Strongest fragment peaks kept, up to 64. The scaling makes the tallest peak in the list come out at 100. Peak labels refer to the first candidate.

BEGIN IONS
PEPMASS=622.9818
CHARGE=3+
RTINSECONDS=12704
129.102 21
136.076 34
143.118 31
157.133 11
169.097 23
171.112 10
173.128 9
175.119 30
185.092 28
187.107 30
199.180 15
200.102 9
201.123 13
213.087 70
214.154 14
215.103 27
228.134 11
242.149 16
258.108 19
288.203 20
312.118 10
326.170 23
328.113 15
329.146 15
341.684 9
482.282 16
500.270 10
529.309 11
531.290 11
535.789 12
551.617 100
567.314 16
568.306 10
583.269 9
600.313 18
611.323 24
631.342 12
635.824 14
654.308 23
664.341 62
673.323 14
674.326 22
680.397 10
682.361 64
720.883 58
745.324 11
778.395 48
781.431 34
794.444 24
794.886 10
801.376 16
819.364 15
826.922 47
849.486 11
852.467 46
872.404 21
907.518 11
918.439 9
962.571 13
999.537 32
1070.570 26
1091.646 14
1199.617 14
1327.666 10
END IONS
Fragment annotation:
y1 +R 175.119
y2 +L 288.203
y3 +H(cam) 482.282
y4 +E 611.323
y5 +A 682.361
y5^2 341.684
y6 +V 781.431
y7 +A 852.467
y8 +F 999.537
y8^2 500.270
y9 +A 1070.570
y9^2 535.789
y10 +E 1199.617
y10^2 600.313
y11^2 +A 635.824
y12 +G 1327.666
y12^2 664.341
y13^2 +L 720.883
y14^2 +D 778.395
y15^2 +P 826.922
y15^3 551.617
b2 +VD 215.103
a2 187.107
internal LG-CO 143.118
internal LG 171.112
internal DP-CO 185.092
internal DP 213.087
internal LGA 242.149
internal GAE 258.108
internal PDL 326.170
internal DPD 328.113
internal GAEA 329.146
internal PDLGAE 583.269
Matches:
1. VDPDLGAEAFAVAEH(cam)LR 0.90
Modified residues: carbamidomethylation on H15 | Molecular formula: C82H127N23O27 | Calculated mass: 1865.9272 Da | Mass error: -1.9 ppm | Bonds covered: 15 of 16 | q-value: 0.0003 | Precursor neutral mass: 1865.924 Da

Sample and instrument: Experimental condition: organism: Synechococcus; treatment: uninfected. Protease: trypsin. How were the spectra acquired? On Q Exactive, using HCD.